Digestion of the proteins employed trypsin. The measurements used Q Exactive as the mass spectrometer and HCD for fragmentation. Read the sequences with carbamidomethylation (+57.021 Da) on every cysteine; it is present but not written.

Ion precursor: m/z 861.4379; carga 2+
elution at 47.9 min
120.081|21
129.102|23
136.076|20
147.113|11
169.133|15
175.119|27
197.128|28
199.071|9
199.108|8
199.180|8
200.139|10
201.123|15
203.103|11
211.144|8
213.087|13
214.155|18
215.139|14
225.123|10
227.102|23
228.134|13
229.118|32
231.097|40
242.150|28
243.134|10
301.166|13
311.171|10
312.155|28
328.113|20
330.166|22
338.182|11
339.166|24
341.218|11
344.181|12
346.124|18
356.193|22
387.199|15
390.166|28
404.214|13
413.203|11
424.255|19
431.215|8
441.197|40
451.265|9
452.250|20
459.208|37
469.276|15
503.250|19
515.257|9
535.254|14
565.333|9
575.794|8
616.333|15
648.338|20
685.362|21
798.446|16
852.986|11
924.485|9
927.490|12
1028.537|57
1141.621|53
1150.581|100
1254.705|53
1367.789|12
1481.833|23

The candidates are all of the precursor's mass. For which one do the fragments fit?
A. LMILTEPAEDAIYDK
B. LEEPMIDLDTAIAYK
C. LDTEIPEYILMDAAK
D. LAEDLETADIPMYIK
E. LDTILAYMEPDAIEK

Option C: LDTEIPEYILMDAAK.

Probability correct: 99%
Ions assigned:
y1-H2O+ 129.102
imm Y 136.076
y1+ 147.113
y2-H2O+ 200.139
a2+ 201.123
b2+ 229.118
b3-H2O+ 312.155
int(DTE-H2O) 328.113
b3+ 330.166
int(TEI) 344.181
int(DTE) 346.124
int(PEY) 390.166
y4+ 404.214
a4+ 431.215
b4-H2O+ 441.197
b4+ 459.208
int(IPEY) 503.250
y5+ 535.254
y10++ 575.794
int(PEYIL) 616.333
y6+ 648.338
y8+ 924.485
y10+ 1150.581